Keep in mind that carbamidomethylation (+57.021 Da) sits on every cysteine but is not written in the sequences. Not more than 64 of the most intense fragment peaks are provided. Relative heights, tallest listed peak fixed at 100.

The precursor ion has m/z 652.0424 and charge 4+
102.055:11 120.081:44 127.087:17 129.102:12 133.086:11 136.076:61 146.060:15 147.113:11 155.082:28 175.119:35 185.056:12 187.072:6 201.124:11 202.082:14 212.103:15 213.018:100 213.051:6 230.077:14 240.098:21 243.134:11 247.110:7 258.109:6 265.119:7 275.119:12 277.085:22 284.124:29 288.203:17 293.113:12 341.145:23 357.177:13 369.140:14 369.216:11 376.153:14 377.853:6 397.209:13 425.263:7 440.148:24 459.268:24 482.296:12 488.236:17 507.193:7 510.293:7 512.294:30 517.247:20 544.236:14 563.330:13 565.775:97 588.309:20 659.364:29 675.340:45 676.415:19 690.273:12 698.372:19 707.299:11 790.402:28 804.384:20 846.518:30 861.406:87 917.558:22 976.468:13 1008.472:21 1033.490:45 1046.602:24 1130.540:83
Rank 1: DNSNLYMVM[Oxidation]EYVPGGEMFSHLR [moderate]; or DNSNLYM[Oxidation]VMEYVPGGEMFSHLR [very low]
Too few site-determining ions to place the modification firmly.
Precursor neutral mass: 2604.140 Da
Peaks accounted for, taking the likeliest candidate: E immonium at 102.055 | F immonium at 120.081 | Y immonium at 136.076 | y1 at 175.119 | a2 at 202.082 | int(PGG) at 212.103 | b2-NH3 at 213.051 | b2 at 230.077 | y2 at 288.203 | int(PGGE) at 341.145 | int(VM[Oxidation]E) at 376.153 | y3 at 425.263 | int(M[Oxidation]EY) at 440.148 | int(MVM[Oxidation]E) at 507.193 | y4 at 512.294 | y9²⁺ at 517.247 | b5 at 544.236 | y10²⁺ at 565.775 | y5 at 659.364 | b6-NH3 at 690.273 | b6 at 707.299 | y6 at 790.402 | y8 at 976.468 | y9 at 1033.490 | y10 at 1130.540

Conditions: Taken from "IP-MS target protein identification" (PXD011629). Sample conditions: material: SDS-PAGE gel band of immunoprecipitate; treatment: immunoprecipitation with monoclonal antibody; extract: antibody pull-down, in-gel digest. Digestion was done with trypsin. Fragmentation was done with HCD.